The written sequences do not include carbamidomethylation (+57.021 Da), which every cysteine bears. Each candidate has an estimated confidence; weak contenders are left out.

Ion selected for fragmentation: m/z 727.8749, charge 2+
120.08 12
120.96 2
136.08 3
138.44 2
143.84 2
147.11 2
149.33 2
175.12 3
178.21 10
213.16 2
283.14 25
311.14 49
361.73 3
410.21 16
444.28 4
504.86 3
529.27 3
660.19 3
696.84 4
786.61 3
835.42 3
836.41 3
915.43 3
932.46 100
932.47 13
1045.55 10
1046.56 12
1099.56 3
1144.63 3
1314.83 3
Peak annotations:
- 932.46: y9
- 311.14: b2
- 283.14: a2
- 410.21: b3
- 120.08: imm(F)
- 1045.55: y10
- 915.43: y9-NH3
- 1144.63: y11
- 136.08: imm(Y)
- 175.12: y1
- 835.42: y8
- 213.16: int. VL
Proposed peptides:
1) FYVLPGIGNFGDR - fairly confident, 90%
PTMs: none
Formula: C69H99N17O18
Theoretical neutral mass: 1453.7354 Da
Intensity explained: 75%
Cleavages seen: 5 of 12

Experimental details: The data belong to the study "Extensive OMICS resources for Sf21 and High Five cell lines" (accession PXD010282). Species listed for the study: Spodoptera frugiperda and Trichoplusia ni. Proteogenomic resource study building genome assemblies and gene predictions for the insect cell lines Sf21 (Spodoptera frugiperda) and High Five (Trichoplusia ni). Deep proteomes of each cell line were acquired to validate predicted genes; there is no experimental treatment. Recorded for this sample: strain: High Five; material: cells; extract: tryptic peptides, high pH reversed-phase prefractionated; method: MaxQuant Andromeda peak list, HCD FTMS. Protease for the digest: trypsin. Where isotope peaks gave a fragment's charge, it was converted to its singly charged m/z.